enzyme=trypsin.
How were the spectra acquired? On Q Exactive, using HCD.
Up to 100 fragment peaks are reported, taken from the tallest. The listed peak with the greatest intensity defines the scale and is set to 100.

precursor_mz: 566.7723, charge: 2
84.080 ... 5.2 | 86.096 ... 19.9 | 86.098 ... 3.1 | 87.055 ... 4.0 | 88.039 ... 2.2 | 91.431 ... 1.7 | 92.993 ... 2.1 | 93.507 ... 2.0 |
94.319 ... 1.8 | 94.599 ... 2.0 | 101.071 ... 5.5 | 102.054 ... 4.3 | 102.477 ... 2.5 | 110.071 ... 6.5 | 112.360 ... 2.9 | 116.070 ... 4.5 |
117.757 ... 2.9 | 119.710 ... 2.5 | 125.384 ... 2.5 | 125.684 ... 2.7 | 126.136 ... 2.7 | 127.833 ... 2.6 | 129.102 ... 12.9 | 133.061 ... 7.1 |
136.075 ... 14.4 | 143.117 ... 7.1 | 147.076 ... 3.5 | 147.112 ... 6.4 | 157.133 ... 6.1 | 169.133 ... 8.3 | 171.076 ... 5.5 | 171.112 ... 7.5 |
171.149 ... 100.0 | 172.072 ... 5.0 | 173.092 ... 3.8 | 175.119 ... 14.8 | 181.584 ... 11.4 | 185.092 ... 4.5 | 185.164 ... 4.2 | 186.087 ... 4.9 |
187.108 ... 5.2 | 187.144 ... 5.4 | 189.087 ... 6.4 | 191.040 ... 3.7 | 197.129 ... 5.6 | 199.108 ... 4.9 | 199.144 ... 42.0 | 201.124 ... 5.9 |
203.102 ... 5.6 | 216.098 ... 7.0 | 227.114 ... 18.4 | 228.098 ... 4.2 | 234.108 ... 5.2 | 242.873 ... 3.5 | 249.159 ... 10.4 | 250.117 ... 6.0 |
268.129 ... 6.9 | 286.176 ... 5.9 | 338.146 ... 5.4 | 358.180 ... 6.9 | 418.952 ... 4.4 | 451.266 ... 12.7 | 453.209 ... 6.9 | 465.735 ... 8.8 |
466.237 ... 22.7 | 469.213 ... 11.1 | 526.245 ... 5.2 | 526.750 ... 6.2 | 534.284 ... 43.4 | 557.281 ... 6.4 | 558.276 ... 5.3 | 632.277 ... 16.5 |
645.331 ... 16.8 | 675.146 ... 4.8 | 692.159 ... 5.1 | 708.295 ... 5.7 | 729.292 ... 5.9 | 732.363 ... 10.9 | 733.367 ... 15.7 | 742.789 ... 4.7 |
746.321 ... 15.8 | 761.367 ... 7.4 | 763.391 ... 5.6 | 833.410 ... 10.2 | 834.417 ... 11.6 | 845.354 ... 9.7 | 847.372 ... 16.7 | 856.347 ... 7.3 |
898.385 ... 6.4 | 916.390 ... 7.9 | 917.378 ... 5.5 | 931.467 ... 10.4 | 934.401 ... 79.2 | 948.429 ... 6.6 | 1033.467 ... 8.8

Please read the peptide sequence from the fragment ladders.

The 2+ precursor ion, m/z 566.7723, has neutral mass 1131.530 Da.

For the y series, read from the C-terminus and start from water plus a proton (19.018):
y2 227.114: +208.096 = possibly A + H
y4 469.213: +242.099 = possibly N + Q
y5 632.277: +163.064 = Y
y6 746.321: +114.044 = N
y7 847.372: +101.051 = T
y8 934.401: +87.029 = S
y9 1033.467: +99.066 = V
How far from the last y ion to MH+? 99.07 = V

Here is the b series, read from the N-terminus and starting from a proton (1.007):
b2 199.144: +198.137 = perhaps V + V
b3 286.176: +87.032 = S

Partial sequence: VVSTNY[242.099][208.096].

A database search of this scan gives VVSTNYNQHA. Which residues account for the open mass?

NQ weighs 242.102, for the gap of 242.099.
HA weighs 208.096, for the gap of 208.096.
Calculated mass 1131.531 Da; observed 1131.530 Da.

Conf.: very strong, 99%
Interpreted peaks:
* 227.114 = y2+ +HA
* 469.213 = y4+ +NQ
* 632.277 = y5+ +Y
* 746.321 = y6+ +N
* 847.372 = y7+ +T
* 934.401 = y8+ +S
* 1033.467 = y9+ +V
* 199.144 = b2+ +VV
* 286.176 = b3+ +S
* 338.146 = y3-NH3+
* 729.292 = y6-NH3+
* 916.390 = y8-H2O+
* 917.378 = y8-NH3+
* 171.149 = a2+
* 87.055 = immonium N
* 101.071 = immonium Q
* 110.071 = immonium H
* 136.075 = immonium Y